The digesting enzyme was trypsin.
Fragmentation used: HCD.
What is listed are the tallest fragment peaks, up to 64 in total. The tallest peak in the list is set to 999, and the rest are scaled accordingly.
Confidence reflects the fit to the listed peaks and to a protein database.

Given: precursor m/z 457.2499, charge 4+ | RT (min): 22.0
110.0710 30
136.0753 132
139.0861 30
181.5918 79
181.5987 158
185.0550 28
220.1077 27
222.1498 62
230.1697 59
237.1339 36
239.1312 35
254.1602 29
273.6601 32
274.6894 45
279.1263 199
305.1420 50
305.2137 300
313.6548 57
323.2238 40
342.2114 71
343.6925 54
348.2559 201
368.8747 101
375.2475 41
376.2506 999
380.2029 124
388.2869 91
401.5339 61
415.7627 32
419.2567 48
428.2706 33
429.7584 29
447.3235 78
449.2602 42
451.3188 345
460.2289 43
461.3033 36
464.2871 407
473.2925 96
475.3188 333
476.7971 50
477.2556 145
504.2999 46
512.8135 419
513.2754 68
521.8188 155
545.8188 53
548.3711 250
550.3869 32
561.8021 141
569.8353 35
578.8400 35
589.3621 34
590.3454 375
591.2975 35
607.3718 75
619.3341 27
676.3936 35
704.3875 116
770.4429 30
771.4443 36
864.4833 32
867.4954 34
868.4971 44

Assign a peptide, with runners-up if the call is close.
(tmtpro)-AVDNPPRGS(ph)PK(tmtpro)
Match probability: 99%

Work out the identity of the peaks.
254.16: int. PR
274.69: y2(2+)
305.21: whole tag
348.26: a1
376.25: b1
415.76: y5-98(2+)
447.32: a2
451.32: y1
464.29: y6-98(2+)
475.32: b2
512.81: y7-98(2+)
513.28: y6(2+)
548.37: y2
561.80: y7(2+)
569.84: y8-98(2+)
590.35: b3
676.39: a4
704.39: b4

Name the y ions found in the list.
y1, y2, y6 and y7.

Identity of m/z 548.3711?
The ion y2 gives the peak at m/z 548.3711; it corresponds to the last 2 residues (PK), charge 1+.

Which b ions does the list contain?
b1, b2, b3 and b4.